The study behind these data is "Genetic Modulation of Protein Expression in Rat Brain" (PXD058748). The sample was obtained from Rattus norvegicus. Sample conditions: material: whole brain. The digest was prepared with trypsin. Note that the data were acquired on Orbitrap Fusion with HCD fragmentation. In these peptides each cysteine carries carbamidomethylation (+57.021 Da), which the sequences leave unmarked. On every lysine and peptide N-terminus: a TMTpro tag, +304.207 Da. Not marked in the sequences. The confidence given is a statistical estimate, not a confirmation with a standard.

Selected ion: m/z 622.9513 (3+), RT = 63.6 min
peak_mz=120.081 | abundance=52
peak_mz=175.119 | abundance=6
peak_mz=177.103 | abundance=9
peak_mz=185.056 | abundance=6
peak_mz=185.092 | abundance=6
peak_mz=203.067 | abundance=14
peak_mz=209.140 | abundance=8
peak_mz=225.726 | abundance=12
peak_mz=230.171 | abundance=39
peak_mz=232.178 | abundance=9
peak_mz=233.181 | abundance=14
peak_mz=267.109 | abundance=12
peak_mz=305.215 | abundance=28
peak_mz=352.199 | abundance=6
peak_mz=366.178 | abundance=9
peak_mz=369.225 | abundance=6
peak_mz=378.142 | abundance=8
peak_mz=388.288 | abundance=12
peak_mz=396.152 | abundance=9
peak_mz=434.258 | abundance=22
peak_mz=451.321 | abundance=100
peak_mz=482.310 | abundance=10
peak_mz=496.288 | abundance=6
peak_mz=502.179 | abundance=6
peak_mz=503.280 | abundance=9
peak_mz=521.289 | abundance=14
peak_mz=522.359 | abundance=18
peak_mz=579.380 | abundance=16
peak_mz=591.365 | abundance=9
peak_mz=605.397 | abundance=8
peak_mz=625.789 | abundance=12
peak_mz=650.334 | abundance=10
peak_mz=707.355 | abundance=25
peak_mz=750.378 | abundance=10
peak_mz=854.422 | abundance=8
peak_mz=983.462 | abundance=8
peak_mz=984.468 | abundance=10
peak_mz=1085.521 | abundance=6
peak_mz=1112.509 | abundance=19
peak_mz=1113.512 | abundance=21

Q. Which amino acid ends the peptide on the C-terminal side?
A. Serine (S).

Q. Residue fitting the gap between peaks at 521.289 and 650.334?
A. Peak-to-peak difference 129.045; matches glutamate (E), residue mass 129.043.

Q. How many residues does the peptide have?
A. Length: 14 residues.

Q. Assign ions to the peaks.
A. 120.081 is imm. F, 203.067 is y2-NH3, 305.215 is intact tag, 366.178 is int EHV, 378.142 is int EEH-H2O, 396.152 is int EEH, 434.258 is b1, 502.179 is y5-NH3, 503.280 is b2-H2O, 521.289 is b2, 650.334 is b3, 707.355 is b4, 854.422 is b5, 983.462 is b6, 984.468 is b6 M+1, 1112.509 is b7, 1113.512 is b7 M+1

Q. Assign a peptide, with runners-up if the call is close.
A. ESEGFEEHVPSDNS
Certainty: 0.99

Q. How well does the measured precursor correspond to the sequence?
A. The error is +4.3 ppm, given a calculated m/z of 622.9486.

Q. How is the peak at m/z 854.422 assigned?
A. The ion b5 gives the peak at m/z 854.422; it corresponds to the first 5 residues (ESEGF), charge 1+.

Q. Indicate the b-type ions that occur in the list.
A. b1, b2, b3, b4, b5, b6 and b7.

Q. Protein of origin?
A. Protein yippee-like (Ypel5, A6HA10), residues 108 to 121.